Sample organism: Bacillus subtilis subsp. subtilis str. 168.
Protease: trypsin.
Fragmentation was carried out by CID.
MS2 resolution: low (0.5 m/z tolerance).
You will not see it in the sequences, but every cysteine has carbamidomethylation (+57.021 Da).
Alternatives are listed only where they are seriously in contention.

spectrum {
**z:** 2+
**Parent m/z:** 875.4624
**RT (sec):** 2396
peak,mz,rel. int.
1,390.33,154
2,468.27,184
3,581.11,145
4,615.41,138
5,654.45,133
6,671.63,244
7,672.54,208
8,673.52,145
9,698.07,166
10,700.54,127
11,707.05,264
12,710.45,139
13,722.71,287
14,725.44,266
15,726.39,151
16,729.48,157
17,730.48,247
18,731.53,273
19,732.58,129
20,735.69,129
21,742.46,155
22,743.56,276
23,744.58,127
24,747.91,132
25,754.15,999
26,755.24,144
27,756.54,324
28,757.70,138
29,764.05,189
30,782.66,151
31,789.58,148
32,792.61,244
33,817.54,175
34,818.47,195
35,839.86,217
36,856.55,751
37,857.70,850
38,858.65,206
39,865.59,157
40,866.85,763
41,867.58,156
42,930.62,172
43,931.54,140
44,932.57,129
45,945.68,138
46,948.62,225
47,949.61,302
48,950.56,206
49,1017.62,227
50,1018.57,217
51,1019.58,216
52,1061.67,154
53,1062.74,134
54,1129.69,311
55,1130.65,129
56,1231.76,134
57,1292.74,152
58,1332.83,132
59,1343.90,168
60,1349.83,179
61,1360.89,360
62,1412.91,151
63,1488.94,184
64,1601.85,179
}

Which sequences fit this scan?
QDITYALRQAAETAAK
Certainty: firm

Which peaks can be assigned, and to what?
y14^2 754.15
precursor-H2O^2 866.85
b12 1360.89
y11 1129.69
b13^2 731.53
y4 390.33
y12 1292.74
y8 789.58
y9 945.68
b11 1231.76
y11 iso1 1130.65

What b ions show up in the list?
b11, b12 and b13.

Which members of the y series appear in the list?
y4, y8, y9, y11, y12 and y14.

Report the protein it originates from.
Fructosamine kinase FrlD (frlD, O32153), residues 241 to 256.

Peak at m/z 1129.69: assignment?
Identity of m/z 1129.69: y11 - the last 11 residues (ALRQAAETAAK), charge 1+.